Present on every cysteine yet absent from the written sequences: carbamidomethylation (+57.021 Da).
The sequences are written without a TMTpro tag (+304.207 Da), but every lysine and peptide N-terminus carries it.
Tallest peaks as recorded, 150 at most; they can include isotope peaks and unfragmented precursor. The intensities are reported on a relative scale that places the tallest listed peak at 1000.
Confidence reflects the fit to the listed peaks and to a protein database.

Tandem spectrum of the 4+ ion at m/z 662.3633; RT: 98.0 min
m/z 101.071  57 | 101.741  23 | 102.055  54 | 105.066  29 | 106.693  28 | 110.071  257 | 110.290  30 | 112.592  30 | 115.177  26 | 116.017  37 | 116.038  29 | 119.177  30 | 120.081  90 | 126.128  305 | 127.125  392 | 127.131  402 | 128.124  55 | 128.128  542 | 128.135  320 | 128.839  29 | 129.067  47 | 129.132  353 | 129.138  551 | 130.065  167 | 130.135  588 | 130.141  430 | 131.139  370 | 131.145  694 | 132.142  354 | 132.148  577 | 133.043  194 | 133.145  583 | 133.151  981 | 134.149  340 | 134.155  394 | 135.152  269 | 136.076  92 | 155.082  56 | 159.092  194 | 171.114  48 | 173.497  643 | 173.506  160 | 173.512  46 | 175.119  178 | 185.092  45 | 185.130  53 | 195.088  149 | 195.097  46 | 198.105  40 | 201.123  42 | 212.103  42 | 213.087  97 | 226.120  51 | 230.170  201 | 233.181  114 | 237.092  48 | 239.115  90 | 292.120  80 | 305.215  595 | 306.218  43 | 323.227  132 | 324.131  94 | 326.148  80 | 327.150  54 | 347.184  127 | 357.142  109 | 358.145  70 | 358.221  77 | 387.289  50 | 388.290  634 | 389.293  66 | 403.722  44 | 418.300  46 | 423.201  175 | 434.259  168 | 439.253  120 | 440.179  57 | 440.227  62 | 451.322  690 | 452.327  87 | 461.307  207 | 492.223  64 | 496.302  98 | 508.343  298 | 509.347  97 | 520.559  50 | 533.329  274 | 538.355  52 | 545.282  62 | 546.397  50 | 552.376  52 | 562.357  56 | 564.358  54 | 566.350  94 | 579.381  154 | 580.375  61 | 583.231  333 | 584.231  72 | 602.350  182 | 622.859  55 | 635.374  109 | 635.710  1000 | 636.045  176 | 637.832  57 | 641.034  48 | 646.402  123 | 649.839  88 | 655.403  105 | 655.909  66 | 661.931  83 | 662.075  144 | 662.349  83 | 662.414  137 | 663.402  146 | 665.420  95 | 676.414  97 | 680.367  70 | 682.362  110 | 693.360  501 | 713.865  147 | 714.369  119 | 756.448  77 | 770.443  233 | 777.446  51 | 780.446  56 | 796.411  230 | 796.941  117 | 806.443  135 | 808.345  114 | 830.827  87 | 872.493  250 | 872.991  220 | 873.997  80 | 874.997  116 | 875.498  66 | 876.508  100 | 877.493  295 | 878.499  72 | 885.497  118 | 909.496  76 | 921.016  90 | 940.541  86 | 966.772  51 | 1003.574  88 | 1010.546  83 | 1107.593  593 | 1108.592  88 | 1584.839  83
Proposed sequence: EVCLATEKPTINGEAIHR (90%)
Elemental formula: C102[13C]14H194N28[15N]4O35S
Calculated mass: 2645.4456 Da
Backbone bonds with an ion: 12 of 17
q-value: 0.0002
From protein: DNA mismatch repair protein Msh6 (Msh6, P54276)
Location: 1333-1350
Taxon: Mus musculus
Neutral mass: 2645.424 Da
Order not fixed by the main ion series: T6-K8, G13-E14, A15-H17
Annotated peaks: 175.119 y1, 496.302 y4, 682.362 y6, 796.411 y7, 909.496 y8, 1010.546 y9, 1107.593 y10, 885.497 y13++, 921.016 y14++, 434.259 b1, 533.329 b2, 693.360 b3, 806.443 b4, 877.493 b5, 770.443 b8++, 876.508 y13-H2O++, 663.402 TEK internal, 102.055 E immonium, 110.071 H immonium, 133.043 C(cam) immonium, 305.215 tag ion, 126.128 reporter ion, 127.125 reporter ion, 127.131 reporter ion, 128.124 reporter ion, 128.128 reporter ion, 128.135 reporter ion, 129.132 reporter ion, 129.138 reporter ion, 130.135 reporter ion, 130.141 reporter ion, 131.139 reporter ion, 131.145 reporter ion, 132.142 reporter ion, 132.148 reporter ion, 133.145 reporter ion, 133.151 reporter ion, 134.149 reporter ion, 134.155 reporter ion, 135.152 reporter ion, 306.218 tag ion isotope, 878.499 b5 isotope, 1108.592 y10 isotope

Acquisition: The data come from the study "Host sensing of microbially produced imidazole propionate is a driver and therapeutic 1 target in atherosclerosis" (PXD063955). The sample comes from Mus musculus. Proteolysis: trypsin. Fragmentation: HCD; instrument: Orbitrap Fusion.